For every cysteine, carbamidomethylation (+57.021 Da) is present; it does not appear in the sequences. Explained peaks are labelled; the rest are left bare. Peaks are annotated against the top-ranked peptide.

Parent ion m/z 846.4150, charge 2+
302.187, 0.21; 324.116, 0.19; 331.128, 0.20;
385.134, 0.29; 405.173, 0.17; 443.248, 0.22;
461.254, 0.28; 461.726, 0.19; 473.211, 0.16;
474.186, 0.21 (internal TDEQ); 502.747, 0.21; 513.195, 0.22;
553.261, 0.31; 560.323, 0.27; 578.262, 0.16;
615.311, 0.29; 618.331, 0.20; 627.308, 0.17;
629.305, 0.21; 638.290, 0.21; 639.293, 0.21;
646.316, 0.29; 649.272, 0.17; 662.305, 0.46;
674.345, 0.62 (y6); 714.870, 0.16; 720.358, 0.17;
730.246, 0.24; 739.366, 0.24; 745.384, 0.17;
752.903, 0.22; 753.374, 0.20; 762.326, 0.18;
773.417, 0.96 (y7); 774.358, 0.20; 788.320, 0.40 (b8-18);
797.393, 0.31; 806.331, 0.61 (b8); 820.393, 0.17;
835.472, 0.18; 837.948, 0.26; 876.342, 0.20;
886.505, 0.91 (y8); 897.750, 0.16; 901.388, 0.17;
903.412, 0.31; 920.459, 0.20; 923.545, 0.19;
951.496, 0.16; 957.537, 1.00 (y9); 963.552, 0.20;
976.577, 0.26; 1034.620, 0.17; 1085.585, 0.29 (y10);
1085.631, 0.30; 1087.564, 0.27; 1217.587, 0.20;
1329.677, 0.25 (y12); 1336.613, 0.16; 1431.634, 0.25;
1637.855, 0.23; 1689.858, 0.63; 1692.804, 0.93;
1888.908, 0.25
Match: GFGTDEQAIVDVVAN(deam)R (high)
Modifications: deamidation on N15
Molecular formula: C72H114N20O27
Theoretical neutral mass: 1690.8162 Da
Matched intensity: 28%
Bond coverage: 6 of 15
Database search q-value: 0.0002
Taxon: Homo sapiens
Measured neutral mass: 1690.815 Da
Stretches of unproven order: G1-T4, D5-E6, D11-R16

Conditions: Material from Homo sapiens was analysed. For digestion, trypsin was used. Data acquired on timsTOF Pro. Charge deconvolution was applied to those fragments whose charge was readable.